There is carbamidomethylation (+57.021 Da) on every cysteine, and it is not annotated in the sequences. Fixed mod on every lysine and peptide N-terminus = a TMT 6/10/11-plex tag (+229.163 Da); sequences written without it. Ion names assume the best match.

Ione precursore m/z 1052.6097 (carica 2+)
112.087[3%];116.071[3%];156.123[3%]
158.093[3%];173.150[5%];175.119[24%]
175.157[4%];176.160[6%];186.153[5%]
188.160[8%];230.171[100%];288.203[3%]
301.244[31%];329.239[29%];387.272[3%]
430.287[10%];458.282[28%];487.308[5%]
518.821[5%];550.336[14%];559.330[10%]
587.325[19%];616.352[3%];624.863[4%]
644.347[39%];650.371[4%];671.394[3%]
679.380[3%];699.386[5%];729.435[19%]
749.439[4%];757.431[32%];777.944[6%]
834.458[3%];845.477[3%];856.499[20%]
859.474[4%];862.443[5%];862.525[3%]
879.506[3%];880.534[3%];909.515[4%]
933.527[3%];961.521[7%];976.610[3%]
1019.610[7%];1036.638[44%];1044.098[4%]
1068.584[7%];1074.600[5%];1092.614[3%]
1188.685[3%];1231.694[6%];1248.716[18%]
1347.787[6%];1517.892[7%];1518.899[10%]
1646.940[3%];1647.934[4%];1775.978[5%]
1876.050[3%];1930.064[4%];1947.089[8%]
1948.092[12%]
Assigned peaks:
ion	m/z
y1 +R	175.119
y2 +L	288.203
y3 +V	387.272
y4 +Y	550.336
y5 +E	679.380
y6 +K	1036.638
y8 +PD	1248.716
y8++	624.863
y9 +V	1347.787
y11 +GI	1517.892
y12 +E	1646.940
y13 +E	1775.978
b1 +V	329.239
b2 +E	458.282
b3 +E	587.325
b4 +G	644.347
b5 +I	757.431
b6 +V	856.499
b8 +PD	1068.584
b10++ +KE	777.944
b11++ +Y	859.474
y1-NH3	158.093
y6-NH3	1019.610
y8-NH3	1231.694
y8-NH3++	616.352
a1	301.244
a2	430.287
a3	559.330
a5	729.435
precursor-NH3++	1044.098
int(KE)	487.308
int(KEY)	650.371
int(PDKE)	699.386
int(KEYV)	749.439
int(PDKEYV)	961.521
Imm-R-NH3	112.087
whole tag	230.171
y11 M+1	1518.899
y12 M+1	1647.934
Assignment: VEEGIVPDKEYVLR
Match confidence: near certain
Molecular formula: C90[13C]8H160N20[15N]2O28 | Calculated mass: 2103.1982 Da | Explained intensity: 84% | Bonds covered: 12 of 13 | Source protein: Titin (Ttn, A2ASS6) | Species: Mus musculus | Observed mass: 2103.205 Da

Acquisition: Biological source: Mus musculus. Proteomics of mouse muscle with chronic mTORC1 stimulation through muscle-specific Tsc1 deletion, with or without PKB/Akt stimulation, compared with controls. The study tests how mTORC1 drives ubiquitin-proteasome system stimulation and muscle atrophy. Sample conditions: material: skeletal muscle. Proteins were digested with trypsin. Data were collected on Q Exactive HF.